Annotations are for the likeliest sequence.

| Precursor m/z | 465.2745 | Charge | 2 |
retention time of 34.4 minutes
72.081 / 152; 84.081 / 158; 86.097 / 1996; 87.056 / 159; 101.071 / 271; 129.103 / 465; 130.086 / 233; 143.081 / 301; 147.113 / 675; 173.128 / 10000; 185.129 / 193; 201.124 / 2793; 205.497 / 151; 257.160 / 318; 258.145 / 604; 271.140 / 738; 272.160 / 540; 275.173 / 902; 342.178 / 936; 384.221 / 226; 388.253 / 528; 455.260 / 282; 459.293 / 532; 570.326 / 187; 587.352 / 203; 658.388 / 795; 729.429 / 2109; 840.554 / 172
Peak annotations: 84.081 (imm(K-NH3)); 86.097 (imm(L/I)); 101.071 (imm(Q)); 129.103 (y1-H2O); 130.086 (y1-NH3); 143.081 (internal AA); 147.113 (y1); 173.128 (a2); 185.129 (internal LA); 201.124 (b2); 257.160 (y2-H2O); 258.145 (y2-NH3); 271.140 (internal AAQ); 272.160 (b3); 275.173 (y2); 342.178 (internal AAQA); 388.253 (y3); 459.293 (y4); 570.326 (y5-NH3); 587.352 (y5); 658.388 (y6); 729.429 (y7)
Candidate: SLAAQAIQK
Posterior probability: 0.99
Runners-up: none in contention
Modifications: none; Matched intensity: 96%; Cleavages seen: 7 of 8; Stretches of unproven order: S1-L2

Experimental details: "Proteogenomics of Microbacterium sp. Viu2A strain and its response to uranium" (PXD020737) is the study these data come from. Sample species: Microbacterium sp. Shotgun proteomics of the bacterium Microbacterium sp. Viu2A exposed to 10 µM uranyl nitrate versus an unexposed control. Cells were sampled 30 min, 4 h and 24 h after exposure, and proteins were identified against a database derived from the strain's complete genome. Proteolysis was carried out with trypsin. The peptides were measured on Q Exactive HF.